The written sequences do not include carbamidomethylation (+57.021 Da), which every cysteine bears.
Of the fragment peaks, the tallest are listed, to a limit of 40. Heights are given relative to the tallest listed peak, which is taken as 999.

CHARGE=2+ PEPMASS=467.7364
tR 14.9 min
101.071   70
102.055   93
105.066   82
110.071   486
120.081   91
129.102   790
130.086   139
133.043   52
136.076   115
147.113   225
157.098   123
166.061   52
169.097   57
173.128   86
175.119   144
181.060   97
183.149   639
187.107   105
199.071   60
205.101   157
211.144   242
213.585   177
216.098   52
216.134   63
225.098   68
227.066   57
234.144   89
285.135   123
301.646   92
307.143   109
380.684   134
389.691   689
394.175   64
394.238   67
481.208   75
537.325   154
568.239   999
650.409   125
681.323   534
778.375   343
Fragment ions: y(1) +K (147.113), y(2) +C (307.143), y(3) +S (394.175), y(4) +S (481.208), y(5) +S (568.239), y(6) +L (681.323), y(7) +P (778.375), y(7) 2+ (389.691), b(2) +GV (157.098), y(1)-NH3 (130.086), y(7)-H2O 2+ (380.684), a(2) (129.102), internal PL-CO (183.149), internal PL (211.144), imm. C(cam) (133.043)
Putative peptide: GVPLSSSCK (confidence 99%)
Mods: only the fixed ones
Molecular formula: C38H67N11O14S
Monoisotopic mass: 933.4590 Da
Matched intensity: 65%
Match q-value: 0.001
Neutral mass: 933.458 Da

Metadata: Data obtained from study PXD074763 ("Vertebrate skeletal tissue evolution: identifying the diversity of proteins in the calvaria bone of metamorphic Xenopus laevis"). Biological source: Xenopus laevis. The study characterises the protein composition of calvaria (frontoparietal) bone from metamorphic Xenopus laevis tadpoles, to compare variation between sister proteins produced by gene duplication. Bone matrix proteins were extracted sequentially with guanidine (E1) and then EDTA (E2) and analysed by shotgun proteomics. Experimental condition: material: calvaria bone (frontoparietal); time: stage NF60 (metamorphic tadpole). Protein cleavage by trypsin. The instrument in this experiment was Q Exactive HF-X; ions were fragmented by HCD.